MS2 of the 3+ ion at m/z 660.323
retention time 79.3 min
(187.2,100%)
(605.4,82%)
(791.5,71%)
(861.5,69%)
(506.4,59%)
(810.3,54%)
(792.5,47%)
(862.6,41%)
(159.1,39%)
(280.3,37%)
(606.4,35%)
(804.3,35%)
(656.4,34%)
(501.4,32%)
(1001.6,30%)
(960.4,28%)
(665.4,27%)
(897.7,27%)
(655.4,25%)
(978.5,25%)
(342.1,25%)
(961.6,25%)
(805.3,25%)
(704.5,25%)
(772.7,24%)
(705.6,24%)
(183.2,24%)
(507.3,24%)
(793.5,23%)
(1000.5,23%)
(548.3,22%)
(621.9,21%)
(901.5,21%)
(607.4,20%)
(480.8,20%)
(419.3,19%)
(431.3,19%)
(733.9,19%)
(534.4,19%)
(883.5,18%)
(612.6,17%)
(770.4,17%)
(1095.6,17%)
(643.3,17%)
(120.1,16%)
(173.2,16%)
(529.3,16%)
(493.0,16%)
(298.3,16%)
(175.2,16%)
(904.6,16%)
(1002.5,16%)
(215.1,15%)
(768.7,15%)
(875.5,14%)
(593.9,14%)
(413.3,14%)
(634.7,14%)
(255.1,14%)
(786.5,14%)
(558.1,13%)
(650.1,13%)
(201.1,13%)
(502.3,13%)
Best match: GPSSC(cam)TDSVSPLSVVSFPR
Conf.: firm, 99%
Next best: none in contention
Formula: C84H135N23O30S; Calculated mass: 1977.9466 Da; Share of listed intensity explained: 34%; Bond coverage: 8 of 18; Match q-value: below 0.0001; Organism: Toxoplasma gondii; Neutral mass: 1977.947 Da; Order taken from the database: G1-S10, F17-P18
Fragment annotation:
y1 175.2
y3 419.3
y4 506.4
y5 605.4
y6 704.5
y7 791.5
y8 904.6
y9 1001.6
y9^2 501.4
b10 978.5
b10-H2O 960.4
b10-H2O^2 480.8
b11-H2O^2 529.3
Imm-F 120.1
y4 isotope 507.3
y5 isotope 606.4
y7 isotope 792.5
y9 isotope 1002.5

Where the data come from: Organism: Toxoplasma gondii. The proteins were cleaved with trypsin. Instrument for these spectra: Orbitrap Eclipse. Fragments were measured at unit resolution, so match them within 0.5 m/z.